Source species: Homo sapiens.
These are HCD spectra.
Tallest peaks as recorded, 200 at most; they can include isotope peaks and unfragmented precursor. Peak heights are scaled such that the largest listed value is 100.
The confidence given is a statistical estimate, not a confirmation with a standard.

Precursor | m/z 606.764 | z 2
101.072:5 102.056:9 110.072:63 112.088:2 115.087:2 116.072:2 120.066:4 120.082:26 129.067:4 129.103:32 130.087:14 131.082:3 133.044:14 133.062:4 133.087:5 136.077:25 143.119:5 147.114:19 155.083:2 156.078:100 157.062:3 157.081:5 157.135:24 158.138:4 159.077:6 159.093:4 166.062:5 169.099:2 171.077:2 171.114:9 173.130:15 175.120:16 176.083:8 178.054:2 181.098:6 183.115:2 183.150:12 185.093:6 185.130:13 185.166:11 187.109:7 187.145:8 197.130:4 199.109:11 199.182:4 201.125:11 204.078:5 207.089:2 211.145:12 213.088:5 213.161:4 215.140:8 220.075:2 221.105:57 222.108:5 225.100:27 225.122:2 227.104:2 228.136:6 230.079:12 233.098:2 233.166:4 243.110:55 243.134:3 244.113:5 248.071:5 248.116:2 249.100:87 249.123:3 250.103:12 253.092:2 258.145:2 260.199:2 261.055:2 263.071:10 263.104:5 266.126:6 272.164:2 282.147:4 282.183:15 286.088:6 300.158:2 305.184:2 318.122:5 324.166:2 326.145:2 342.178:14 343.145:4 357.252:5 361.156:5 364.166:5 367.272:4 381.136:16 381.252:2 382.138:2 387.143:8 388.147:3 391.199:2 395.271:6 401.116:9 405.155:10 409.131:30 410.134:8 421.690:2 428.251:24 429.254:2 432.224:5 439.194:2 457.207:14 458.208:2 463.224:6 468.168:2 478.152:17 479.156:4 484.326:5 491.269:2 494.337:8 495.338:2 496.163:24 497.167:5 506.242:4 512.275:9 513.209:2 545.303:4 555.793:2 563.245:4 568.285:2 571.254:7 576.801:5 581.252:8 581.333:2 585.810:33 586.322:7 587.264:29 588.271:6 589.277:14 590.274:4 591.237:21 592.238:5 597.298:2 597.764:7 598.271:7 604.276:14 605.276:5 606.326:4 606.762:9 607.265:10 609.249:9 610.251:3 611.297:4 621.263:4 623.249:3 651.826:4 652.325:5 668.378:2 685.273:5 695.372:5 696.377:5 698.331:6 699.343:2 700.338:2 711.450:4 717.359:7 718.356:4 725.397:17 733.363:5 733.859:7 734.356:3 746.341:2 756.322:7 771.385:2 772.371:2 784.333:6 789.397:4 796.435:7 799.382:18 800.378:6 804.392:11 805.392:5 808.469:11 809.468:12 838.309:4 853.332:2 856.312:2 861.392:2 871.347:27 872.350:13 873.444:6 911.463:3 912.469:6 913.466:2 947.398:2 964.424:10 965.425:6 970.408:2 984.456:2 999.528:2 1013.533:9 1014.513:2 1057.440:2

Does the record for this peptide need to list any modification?
Yes. Reportable: cyclisation to pyroglutamate on the N-terminus and carbamidomethylation on C3.

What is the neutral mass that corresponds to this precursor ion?
Mass (neutral) 1211.513 Da, computed as (m/z − 1.00728) × 2.

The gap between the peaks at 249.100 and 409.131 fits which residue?
The peaks are 160.031 apart, matching cysteine (C) with carbamidomethylation with residue mass 160.031.

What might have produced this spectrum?
[Gln->pyro-Glu]-QHC[Carbamidomethyl]SLFDVSH
Probability: 99%

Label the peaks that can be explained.
156.078 y1, 249.100 b2, 110.072 immonium H, 221.105 a2, 243.110 y2, 409.131 b3, 871.347 b7, 225.100 y2-H2O, 120.082 immonium F, 496.163 b4, 591.237 b5-H2O, 478.152 b4-H2O, 381.136 a3, 173.130 internal SL-CO, 604.276 y5, 457.207 y4, 133.044 immonium C(cam), 342.178 y3, 872.350 b7 13C, 250.103 b2 13C, 804.392 y7, 201.125 internal SL, 607.265 precursor²⁺ 13C, 964.424 y8, 606.762 precursor²⁺, 609.249 b5, 581.252 a5, 410.134 b3 13C, 717.359 y6, 756.322 b6, 187.109 internal VS, 463.224 internal SLFD, 965.425 y8 13C, 805.392 y7 13C, 605.276 y5 13C, 592.238 b5-H2O 13C, 101.072 immonium Q, 157.081 y1 13C, 497.167 b4 13C, 263.104 internal FD, 248.071 internal C[Carbamidomethyl]S, 222.108 a2 13C, 244.113 y2 13C, 361.156 internal C[Carbamidomethyl]SL, 343.145 internal C[Carbamidomethyl]SL-H2O, 479.156 b4-H2O 13C, 610.251 b5 13C, 699.343 y6-H2O, 468.168 a4, 853.332 b7-H2O, 324.166 y3-H2O, 169.099 internal VS-H2O, 458.208 y4 13C, 1057.440 b9, 183.115 internal SL-H2O, 439.194 y4-H2O, 382.138 a3 13C, 970.408 b8, 220.075 internal C[Carbamidomethyl]S-CO

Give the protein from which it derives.
Aminomethyltransferase, mitochondrial (AMT, P48728), residues 74 to 83.